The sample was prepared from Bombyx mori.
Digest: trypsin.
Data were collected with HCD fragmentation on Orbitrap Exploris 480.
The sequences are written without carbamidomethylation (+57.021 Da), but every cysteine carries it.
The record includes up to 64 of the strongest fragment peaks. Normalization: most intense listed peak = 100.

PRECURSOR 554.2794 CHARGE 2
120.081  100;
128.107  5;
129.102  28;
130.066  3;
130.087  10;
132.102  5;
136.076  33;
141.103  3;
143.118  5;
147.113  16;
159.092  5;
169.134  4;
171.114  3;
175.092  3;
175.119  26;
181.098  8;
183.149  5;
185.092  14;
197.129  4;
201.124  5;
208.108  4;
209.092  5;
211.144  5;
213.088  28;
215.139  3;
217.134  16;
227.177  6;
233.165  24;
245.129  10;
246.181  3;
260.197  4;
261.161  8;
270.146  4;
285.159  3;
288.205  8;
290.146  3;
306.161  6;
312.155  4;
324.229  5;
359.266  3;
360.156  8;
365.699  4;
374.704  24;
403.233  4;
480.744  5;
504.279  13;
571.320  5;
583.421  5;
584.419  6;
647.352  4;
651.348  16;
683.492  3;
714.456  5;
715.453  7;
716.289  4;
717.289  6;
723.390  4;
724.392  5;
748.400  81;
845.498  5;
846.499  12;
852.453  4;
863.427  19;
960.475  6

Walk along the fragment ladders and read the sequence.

Charge 2+ and m/z 554.2794 put the neutral mass of the precursor at 1106.544 Da.

y ladder from the C-terminus, baseline water + proton = 19.018:
y1 175.119: +156.101 = R
y2 290.146: +115.027 = D
y3 403.233: +113.087 = L/I
y4 504.279: +101.046 = T
y5 651.348: +147.069 = F
y6 748.400: +97.052 = P
y7 863.427: +115.027 = D
y8 960.475: +97.048 = P
MH+ - last y ion: 147.08 = F

We read the b series from the N-terminus, starting from a proton (1.007):
b2 245.129: +244.122 = possibly F + P, or L/I + M (order not shown)
b3 360.156: +115.027 = D

We match the spectrum to FPDPFTIDR, calculated mass 1106.540 Da. The steps do not tell L from I, so the letters chosen there are not shown by the ladders.

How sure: very high
Peak annotations:
- 120.081: immonium F
- 175.119: y1
- 185.092: int PD-CO
- 197.129: int TI-H2O
- 213.088: int PD
- 215.139: int TI
- 217.134: a2
- 245.129: b2
- 290.146: y2
- 360.156: b3
- 365.699: y6-H2O++
- 374.704: y6++
- 403.233: y3
- 480.744: y8++
- 504.279: y4
- 651.348: y5
- 748.400: y6
- 863.427: y7
- 960.475: y8